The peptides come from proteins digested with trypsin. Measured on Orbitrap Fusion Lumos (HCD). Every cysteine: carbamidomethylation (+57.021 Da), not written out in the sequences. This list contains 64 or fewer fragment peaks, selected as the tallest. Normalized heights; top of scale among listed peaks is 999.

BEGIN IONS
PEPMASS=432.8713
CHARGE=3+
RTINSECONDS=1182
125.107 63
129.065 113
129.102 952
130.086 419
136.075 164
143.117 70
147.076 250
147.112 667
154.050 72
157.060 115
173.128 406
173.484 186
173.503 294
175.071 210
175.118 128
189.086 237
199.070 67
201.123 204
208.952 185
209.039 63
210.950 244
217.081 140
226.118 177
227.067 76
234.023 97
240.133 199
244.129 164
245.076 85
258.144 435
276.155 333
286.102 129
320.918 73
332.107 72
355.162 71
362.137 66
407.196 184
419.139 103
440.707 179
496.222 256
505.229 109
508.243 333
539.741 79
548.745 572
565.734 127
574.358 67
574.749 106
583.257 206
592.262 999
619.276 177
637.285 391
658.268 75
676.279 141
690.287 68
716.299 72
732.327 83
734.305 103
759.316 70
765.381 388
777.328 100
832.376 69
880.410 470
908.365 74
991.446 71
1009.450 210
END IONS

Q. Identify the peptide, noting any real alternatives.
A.
  LSSEDKETMEK	firm

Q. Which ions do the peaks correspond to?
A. y10^2 592.262, y1-H2O 129.102, y1 147.112, y9^2 548.745, y7 880.410, y2-H2O 258.144, y1-NH3 130.086, a2 173.128, y5 637.285, y6 765.381, y4 508.243, y2 276.155, y8-H2O^2 496.222, int. SS-CO 147.076, int. SE-CO 189.086, int. SS 175.071, y8 1009.450, y10-H2O^2 583.257, b2 201.123, y3 407.196, y7^2 440.707, y5-H2O 619.276, int. DK 244.129, int. SE 217.081, int. SS-H2O 157.060, y8^2 505.229, int. SSED 419.139, int. ED 245.076, y9-H2O^2 539.741, int. ED-H2O 227.067, int. SED 332.107, y8-H2O 991.446, int. SE-H2O 199.070, int. ETM 362.137

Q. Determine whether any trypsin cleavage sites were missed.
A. Number missed: 1, directly after K6.

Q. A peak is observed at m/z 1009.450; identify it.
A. You are looking at y8 at m/z 1009.450, which corresponds to the last 8 residues (EDKETMEK), charge 1+.